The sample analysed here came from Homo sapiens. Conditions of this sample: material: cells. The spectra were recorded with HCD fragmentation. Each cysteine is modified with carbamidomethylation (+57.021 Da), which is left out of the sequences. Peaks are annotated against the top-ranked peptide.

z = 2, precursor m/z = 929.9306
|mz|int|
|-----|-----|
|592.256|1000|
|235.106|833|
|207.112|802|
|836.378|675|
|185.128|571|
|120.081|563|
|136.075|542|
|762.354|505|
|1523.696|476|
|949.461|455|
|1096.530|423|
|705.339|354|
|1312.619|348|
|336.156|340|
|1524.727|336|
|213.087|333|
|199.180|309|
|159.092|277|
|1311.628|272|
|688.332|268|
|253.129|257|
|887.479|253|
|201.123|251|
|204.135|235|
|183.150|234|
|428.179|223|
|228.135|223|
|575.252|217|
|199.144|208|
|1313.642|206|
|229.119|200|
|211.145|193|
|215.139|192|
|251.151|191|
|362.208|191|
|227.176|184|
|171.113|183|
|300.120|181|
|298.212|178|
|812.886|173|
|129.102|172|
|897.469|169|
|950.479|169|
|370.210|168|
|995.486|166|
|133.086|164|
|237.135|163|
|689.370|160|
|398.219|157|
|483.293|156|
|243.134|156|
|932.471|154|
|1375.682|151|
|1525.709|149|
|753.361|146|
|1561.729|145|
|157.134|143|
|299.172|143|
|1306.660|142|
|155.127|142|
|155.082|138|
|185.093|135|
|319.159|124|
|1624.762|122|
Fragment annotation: {"204.135": "y2+", "319.159": "y3+", "592.256": "y6+", "705.339": "y7+", "836.378": "y8+", "949.461": "y9+", "1096.530": "y10+", "1311.628": "y12+", "1523.696": "y14+", "762.354": "y14++", "1624.762": "y15+", "812.886": "y15++", "235.106": "b2+", "336.156": "b3+", "129.102": "y1-H2O+", "753.361": "y14-H2O++", "207.112": "a2+", "171.113": "internal IG", "185.093": "internal PD-CO", "213.087": "internal PD", "300.120": "internal PDS", "428.179": "internal PDSQ", "688.332": "internal PDSQFI", "120.081": "F immonium"}
Candidates, best first:
1. SFTPDSQFIMIGSEDGK | 0.99
PTMs: none
Molecular formula: C81H123N19O29S
Precursor mass error: +0.6 ppm
Protein match: WD repeat-containing protein 82 (WDR82, Q6UXN9)
Observed mass: 1857.847 Da